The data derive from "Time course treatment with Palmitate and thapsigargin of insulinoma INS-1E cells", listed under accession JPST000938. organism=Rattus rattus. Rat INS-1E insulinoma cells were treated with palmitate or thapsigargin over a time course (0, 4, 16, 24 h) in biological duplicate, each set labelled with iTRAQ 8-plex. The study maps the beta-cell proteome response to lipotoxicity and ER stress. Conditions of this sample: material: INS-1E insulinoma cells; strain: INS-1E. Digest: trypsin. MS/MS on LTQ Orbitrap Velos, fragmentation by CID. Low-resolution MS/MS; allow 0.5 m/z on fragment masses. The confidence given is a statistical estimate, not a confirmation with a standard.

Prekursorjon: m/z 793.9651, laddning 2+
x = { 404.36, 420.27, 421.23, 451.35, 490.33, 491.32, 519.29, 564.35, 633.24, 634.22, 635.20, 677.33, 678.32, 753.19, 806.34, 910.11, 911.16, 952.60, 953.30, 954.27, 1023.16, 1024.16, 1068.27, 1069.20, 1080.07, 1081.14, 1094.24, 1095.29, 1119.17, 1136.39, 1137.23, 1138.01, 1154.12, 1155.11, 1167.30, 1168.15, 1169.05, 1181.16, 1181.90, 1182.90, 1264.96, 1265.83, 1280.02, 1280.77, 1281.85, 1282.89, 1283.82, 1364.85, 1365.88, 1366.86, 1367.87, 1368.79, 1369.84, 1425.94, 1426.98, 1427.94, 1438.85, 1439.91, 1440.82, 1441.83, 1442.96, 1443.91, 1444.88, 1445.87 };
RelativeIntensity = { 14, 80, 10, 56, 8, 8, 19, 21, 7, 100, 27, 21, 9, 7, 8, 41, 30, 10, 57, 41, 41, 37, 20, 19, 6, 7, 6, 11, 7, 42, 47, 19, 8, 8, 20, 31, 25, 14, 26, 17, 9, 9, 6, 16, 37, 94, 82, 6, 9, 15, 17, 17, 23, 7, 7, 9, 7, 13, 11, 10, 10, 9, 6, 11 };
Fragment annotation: b1+ 420.27; b1+ M+1 421.23; y1+ 451.35; a2+ 491.32; b2+ 519.29; y2+ 564.35; b3+ 634.22; b3+ M+1 635.20; y3+ 677.33; y3+ M+1 678.32; a4+ 753.19; y4+ 806.34; b5+ 910.11; b5+ M+1 911.16; y5+ 953.30; y5+ M+1 954.27; b6+ 1023.16; y6+ 1068.27; b7+ 1136.39; y7+ 1167.30
Interpretation: [+304.2054]-DVDFELIK[+304.2054]
Match probability: 99%
Theoretical neutral mass: 1585.9177 Da | Matched intensity: 46% | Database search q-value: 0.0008 | Source protein: T-complex protein 1 subunit epsilon (Cct5, Q68FQ0) | Neutral mass: 1585.916 Da